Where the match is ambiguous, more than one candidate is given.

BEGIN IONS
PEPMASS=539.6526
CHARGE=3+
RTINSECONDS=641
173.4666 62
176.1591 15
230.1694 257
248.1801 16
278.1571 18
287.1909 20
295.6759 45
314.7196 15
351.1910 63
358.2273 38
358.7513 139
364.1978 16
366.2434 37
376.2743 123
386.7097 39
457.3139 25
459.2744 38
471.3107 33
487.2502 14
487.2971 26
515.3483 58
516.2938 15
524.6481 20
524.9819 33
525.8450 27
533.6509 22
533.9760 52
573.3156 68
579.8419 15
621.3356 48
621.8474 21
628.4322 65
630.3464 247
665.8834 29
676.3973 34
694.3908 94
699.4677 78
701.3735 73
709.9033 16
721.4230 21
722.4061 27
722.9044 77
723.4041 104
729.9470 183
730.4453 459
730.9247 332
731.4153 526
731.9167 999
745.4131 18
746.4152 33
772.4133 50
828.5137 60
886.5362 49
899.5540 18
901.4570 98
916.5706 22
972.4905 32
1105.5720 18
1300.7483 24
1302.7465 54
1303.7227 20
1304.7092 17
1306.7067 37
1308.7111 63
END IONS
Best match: [TMT6plex]-GATNQAEALRK[TMT6plex]
Estimated probability: 0.99
Mods: a TMT 6/10/11-plex tag on the N-terminus and a TMT 6/10/11-plex tag on K11
Precursor error: -3.2 ppm
Intensity explained: 27%
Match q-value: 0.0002
Species: Chaetomium thermophilum
Neutral mass: 1615.936 Da
Ion assignments: 230.1694 = intact tag; 287.1909 = b1; 314.7196 = y3-NH3++; 358.2273 = b2; 358.7513 = y4++; 376.2743 = y1; 459.2744 = b3; 515.3483 = y2-NH3; 533.6509 = prec-H2O+++; 533.9760 = prec-NH3+++; 573.3156 = b4; 579.8419 = y8++; 621.3356 = b10++; 621.8474 = y9-NH3++; 628.4322 = y3-NH3; 665.8834 = y10++; 699.4677 = y4-NH3; 701.3735 = b5; 772.4133 = b6; 828.5137 = y5-NH3; 899.5540 = y6-NH3; 901.4570 = b7; 916.5706 = y6; 972.4905 = b8

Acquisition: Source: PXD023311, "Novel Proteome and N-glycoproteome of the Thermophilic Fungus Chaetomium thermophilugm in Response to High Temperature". The sample was taken from Thermochaetoides thermophila. Recorded for this sample: strain: CGMCC 3.17990; material: mycelium; medium: CCM medium; time: 3 days growth; temperature: 30, 50 and 55 °C mixed in one TMT set; fraction: 10. The digestion used trypsin. Recorded with HCD fragmentation (instrument: Q Exactive Plus).